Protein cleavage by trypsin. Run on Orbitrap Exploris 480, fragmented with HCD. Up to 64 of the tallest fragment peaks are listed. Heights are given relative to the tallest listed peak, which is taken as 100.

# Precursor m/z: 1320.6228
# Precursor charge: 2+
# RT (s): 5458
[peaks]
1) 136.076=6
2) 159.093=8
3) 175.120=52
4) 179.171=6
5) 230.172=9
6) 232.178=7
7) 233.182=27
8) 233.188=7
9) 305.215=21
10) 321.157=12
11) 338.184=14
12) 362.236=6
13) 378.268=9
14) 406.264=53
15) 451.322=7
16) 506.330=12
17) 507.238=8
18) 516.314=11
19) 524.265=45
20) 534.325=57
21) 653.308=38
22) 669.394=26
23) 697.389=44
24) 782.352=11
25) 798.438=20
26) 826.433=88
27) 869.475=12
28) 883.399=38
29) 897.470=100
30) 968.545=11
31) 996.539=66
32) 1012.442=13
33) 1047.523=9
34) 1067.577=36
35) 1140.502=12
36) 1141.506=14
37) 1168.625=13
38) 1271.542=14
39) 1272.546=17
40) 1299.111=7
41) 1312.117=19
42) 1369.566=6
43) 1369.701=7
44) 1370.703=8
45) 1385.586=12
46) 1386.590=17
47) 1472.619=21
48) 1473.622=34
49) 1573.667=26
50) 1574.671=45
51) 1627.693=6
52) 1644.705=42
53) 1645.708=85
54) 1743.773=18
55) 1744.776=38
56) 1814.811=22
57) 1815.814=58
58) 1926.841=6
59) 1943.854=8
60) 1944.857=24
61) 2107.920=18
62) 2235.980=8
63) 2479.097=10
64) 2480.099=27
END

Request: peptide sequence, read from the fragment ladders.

The precursor is at m/z 1320.6228, its charge is 2+, and its neutral mass is 2639.231 Da.

y-ion ladder, read starting at the C-terminus, from H2O plus a proton (19.018):
y1 175.120: +156.102 = R
y2 338.184: +163.064 = Y
y3 524.265: +186.081 = W
y4 653.308: +129.043 = E
y5 782.352: +129.044 = E
y6 883.399: +101.047 = T
y7 1012.442: +129.043 = E
y8 1140.502: +128.060 = Q
y9 1271.542: +131.040 = M
y10 1385.586: +114.044 = N
y11 1472.619: +87.033 = S
y12 1573.667: +101.048 = T
y13 1644.705: +71.038 = A
y14 1743.773: +99.068 = V
y15 1814.811: +71.038 = A
y16 1943.854: +129.043 = E
End of the y ladder to MH+: 696.38 = residues left unassigned

b series, N-terminal end first, starting from the mass of a proton (1.007):
b1 406.264: +405.257 = T with the terminal +304.21
b2 534.325: +128.061 = Q
b3 697.389: +163.064 = Y
b4 826.433: +129.044 = E
b5 897.470: +71.037 = A
b6 996.539: +99.069 = V
b7 1067.577: +71.038 = A
b8 1168.625: +101.048 = T
b10 1369.701: +201.076 = a mass that would fit N + S

The spectrum matches [+304.2071]-TQYEAVATSNMQETEEWYR, whose calculated mass is 2639.213 Da.

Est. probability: 99%
Peak annotations: 897.470 [b5] | 826.433 [b4] | 996.539 [b6] | 534.325 [b2] | 406.264 [b1] | 175.120 [y1] | 524.265 [y3] | 1574.671 [y12 13C] | 697.389 [b3] | 1644.705 [y13] | 883.399 [y6] | 653.308 [y4] | 1067.577 [b7] | 1473.622 [y11 13C] | 1573.667 [y12] | 669.394 [a3] | 1814.811 [y15] | 305.215 [whole tag] | 1472.619 [y11] | 798.438 [a4] | 1312.117 [p-NH3++] | 1743.773 [y14] | 1272.546 [y9 13C] | 1386.590 [y10 13C] | 1141.506 [y8 13C] | 338.184 [y2] | 1271.542 [y9] | 1168.625 [b8] | 1012.442 [y7] | 1140.502 [y8] | 321.157 [y2-NH3] | 869.475 [a5] | 1385.586 [y10] | 506.330 [a2] | 782.352 [y5] | 516.314 [b2-H2O] | 968.545 [a6] | 378.268 [a1] | 1943.854 [y16] | 1370.703 [b10 13C] | 159.093 [immonium W] | 507.238 [y3-NH3] | 1369.701 [b10] | 136.076 [immonium Y] | 1926.841 [y16-NH3]